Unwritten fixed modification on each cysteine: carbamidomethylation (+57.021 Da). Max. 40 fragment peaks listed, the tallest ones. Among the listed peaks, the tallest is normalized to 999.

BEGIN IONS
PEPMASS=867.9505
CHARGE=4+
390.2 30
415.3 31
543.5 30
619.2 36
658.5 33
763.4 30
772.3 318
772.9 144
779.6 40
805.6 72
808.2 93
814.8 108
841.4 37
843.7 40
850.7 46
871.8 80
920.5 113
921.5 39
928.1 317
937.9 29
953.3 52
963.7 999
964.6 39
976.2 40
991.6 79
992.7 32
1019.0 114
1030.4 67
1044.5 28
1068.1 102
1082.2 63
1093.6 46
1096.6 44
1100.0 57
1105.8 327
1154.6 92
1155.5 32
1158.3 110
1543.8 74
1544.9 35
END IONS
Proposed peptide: SK[Label:13C(6)15N(2)]LDFLANAPHQGVAALIAPYEYADFDQFLK[Label:13C(6)15N(2)]
Reliability: 99%
Elemental formula: C150[13C]12H238N34[15N]4O46; Backbone bonds with an ion: 15 of 30; From protein: Putative TrmH family tRNA/rRNA methyltransferase (NWMN_0494, Q9AGT0); Residues: 56-86; Species: Staphylococcus aureus; Order not fixed by the main ion series: S1-A15, P20-Y21
Labelled peaks: 415.3 y3, 543.5 y4, 658.5 y5, 772.3 y12 2+ or b22 3+, 779.6 b15 2+, 805.6 y6, 808.2 y13 2+, 814.8 b16 2+, 871.8 b17 2+, 920.5 y7, 921.5 y7 M+1, 928.1 b18 2+, 963.7 b19 2+, 991.6 y8, 992.7 y8 M+1, 1019.0 b28 3+, 1068.1 b29 3+, 1093.6 b21 2+, 1105.8 b30 3+, 1154.6 y9, 1155.5 y9 M+1, 1158.3 b22 2+, 1543.8 y12, 1544.9 y12 M+1

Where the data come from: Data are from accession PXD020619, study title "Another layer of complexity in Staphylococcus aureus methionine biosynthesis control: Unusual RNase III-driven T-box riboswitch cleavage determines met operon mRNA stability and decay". This one is from Staphylococcus aureus subsp. aureus str. Newman. Sample details: strain: Newman; material: cells; medium: chemically defined medium without methionine; treatment: methionine addition after methionine deprivation; dose: 10 mM methionine. The peptides come from proteins digested with trypsin. Fragments were measured at unit resolution, so match them within 0.5 m/z.